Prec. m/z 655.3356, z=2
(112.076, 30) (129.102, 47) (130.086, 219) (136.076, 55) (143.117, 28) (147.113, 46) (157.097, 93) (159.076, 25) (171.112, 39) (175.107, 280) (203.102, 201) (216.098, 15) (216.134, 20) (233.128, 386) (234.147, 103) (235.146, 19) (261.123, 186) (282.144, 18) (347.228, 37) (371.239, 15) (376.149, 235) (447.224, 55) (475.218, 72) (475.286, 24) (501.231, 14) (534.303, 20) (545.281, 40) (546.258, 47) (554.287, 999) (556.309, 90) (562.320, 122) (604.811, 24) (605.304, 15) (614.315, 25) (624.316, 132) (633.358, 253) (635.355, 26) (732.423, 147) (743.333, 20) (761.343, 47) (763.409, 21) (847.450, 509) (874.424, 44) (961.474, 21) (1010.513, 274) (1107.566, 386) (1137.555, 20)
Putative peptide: TTPYDVASQISK, almost certain
Modifications: none
Molecular formula: C57H92N14O21
Share of listed intensity explained: 87%
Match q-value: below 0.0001
Protein match: threonine--tRNA ligase (NEZAVI_LOCUS11481, A0A9P0HIP2)
Protein positions: 158-169
Fragment assignments:
| m/z | ion |
|---|---|
| 147.11 | y1 +K |
| 234.15 | y2 +S |
| 347.23 | y3 +I |
| 475.29 | y4 +Q |
| 562.32 | y5 +S |
| 633.36 | y6 +A |
| 732.42 | y7 +V |
| 847.45 | y8 +D |
| 1010.51 | y9 +Y |
| 1107.57 | y10 +P |
| 554.29 | y10(2+) |
| 604.81 | y11(2+) +T |
| 203.10 | b2 +TT |
| 129.10 | y1-H2O |
| 130.09 | y1-NH3 |
| 216.13 | y2-H2O |
| 545.28 | y10-H2O(2+) |
| 282.14 | b3-H2O |
| 175.11 | a2 |
| 143.12 | int. VA-CO |
| 159.08 | int. AS |
| 171.11 | int. VA |
| 216.10 | int. SQ |
| 233.13 | int. PY-CO |
| 261.12 | int. PY |
| 376.15 | int. PYD |
| 475.22 | int. PYDV |
| 546.26 | int. PYDVA |
| 136.08 | imm. Y |

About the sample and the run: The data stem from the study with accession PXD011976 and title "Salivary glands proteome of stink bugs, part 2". Species sampled: Nezara viridula. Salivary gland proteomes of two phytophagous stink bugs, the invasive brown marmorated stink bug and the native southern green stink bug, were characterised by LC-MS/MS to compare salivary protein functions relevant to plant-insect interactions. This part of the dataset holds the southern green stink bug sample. Sample details: material: salivary glands; sex and stage: mature female; extract: soluble protein extract, trypsin digest. Proteolysis was carried out with trypsin. Measured on Q Exactive Plus.